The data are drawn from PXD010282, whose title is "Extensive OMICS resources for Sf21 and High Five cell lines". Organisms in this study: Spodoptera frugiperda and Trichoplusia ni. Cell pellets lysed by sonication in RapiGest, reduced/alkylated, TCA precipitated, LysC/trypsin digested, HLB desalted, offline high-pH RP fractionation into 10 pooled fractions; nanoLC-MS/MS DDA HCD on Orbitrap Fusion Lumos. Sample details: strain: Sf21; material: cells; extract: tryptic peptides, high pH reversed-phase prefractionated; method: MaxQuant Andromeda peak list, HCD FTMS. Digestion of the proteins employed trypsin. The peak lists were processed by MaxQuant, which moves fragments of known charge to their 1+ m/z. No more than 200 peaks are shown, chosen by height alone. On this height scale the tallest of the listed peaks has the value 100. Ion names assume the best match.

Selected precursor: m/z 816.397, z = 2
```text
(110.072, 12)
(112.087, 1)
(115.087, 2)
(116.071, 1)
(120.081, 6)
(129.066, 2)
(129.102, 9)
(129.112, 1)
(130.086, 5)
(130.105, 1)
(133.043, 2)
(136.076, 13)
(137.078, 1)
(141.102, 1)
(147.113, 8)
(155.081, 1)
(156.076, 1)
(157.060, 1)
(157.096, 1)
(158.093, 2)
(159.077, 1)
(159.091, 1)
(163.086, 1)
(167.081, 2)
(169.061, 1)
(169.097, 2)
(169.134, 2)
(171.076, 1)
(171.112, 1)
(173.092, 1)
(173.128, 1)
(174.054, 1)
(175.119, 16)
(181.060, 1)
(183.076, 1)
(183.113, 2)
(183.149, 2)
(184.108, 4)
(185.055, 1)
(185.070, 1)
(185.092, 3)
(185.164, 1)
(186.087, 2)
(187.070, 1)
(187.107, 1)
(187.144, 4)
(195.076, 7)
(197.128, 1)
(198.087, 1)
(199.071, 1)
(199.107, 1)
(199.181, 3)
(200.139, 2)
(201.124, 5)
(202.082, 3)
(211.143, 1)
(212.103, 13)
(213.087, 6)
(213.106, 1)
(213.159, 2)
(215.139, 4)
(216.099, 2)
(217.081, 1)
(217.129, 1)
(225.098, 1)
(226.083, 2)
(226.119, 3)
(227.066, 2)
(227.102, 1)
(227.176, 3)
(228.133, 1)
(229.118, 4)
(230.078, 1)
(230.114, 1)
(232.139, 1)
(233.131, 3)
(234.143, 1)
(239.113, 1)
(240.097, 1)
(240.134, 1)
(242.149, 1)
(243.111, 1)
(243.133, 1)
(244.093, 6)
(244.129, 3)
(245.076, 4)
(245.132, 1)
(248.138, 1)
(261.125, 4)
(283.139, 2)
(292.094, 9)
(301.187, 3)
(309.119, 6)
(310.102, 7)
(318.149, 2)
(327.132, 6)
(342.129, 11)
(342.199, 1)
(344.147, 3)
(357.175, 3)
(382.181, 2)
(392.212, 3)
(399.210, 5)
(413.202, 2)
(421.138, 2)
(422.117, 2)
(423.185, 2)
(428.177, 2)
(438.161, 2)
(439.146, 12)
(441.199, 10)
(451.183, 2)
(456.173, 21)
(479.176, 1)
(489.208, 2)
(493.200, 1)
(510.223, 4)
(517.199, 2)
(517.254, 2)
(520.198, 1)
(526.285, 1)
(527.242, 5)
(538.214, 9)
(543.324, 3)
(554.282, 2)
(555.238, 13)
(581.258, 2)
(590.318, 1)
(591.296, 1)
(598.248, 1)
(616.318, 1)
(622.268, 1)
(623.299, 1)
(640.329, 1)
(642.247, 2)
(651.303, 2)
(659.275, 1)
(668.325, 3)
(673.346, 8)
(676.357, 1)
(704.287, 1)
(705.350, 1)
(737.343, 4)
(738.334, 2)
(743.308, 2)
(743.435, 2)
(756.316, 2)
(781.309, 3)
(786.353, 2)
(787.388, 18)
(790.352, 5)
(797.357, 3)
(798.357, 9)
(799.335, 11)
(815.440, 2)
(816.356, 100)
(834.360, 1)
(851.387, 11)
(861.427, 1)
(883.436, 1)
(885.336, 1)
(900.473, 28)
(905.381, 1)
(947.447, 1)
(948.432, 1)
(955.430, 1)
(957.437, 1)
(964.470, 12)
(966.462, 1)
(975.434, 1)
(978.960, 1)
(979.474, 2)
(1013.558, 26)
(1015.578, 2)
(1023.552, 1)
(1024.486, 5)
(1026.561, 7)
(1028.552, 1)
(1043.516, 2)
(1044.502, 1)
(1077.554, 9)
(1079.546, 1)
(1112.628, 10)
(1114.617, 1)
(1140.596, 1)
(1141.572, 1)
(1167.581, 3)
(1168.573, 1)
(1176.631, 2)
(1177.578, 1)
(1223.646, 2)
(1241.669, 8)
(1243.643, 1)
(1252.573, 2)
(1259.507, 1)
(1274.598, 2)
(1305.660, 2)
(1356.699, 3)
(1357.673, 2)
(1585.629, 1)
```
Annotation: 175.119 -> y1, 581.258 -> y4, 737.343 -> y6, 851.387 -> y7, 964.470 -> y8, 1077.554 -> y9, 1176.631 -> y10, 1305.660 -> y11, 212.103 -> b2, 327.132 -> b3, 456.173 -> b4, 555.238 -> b5, 668.325 -> b6, 158.093 -> y1-NH3, 517.254 -> y4-CH4SO, 673.346 -> y6-CH4SO, 787.388 -> y7-CH4SO, 834.360 -> y7-NH3, 900.473 -> y8-CH4SO, 947.447 -> y8-NH3, 1013.558 -> y9-CH4SO, 1112.628 -> y10-CH4SO, 1241.669 -> y11-CH4SO, 1356.699 -> y12-CH4SO, 195.076 -> b2-NH3, 309.119 -> b3-H2O, 310.102 -> b3-NH3, 438.161 -> b4-H2O, 439.146 -> b4-NH3, 538.214 -> b5-NH3, 651.303 -> b6-NH3, 184.108 -> a2, 428.177 -> a4, 527.242 -> a5, 640.329 -> a6, 342.129 -> int PDE, 344.147 -> int DEV, 441.199 -> int PDEV, 554.282 -> int PDEVI, 112.087 -> imm R-NH3, 129.112 -> imm R, 133.043 -> imm C(cam), 213.106 -> b2+i
Best candidate: NPDEVIINGVC(cam)VM(ox)R (99%)
Mods: carbamidomethylation on C11 and oxidation on M13
Calculated mass: 1630.7807 Da
Intensity explained: 41%
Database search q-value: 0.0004
Precursor neutral mass: 1630.779 Da
Order not fixed by the main ion series: N1-P2, G9-V10, C11-M13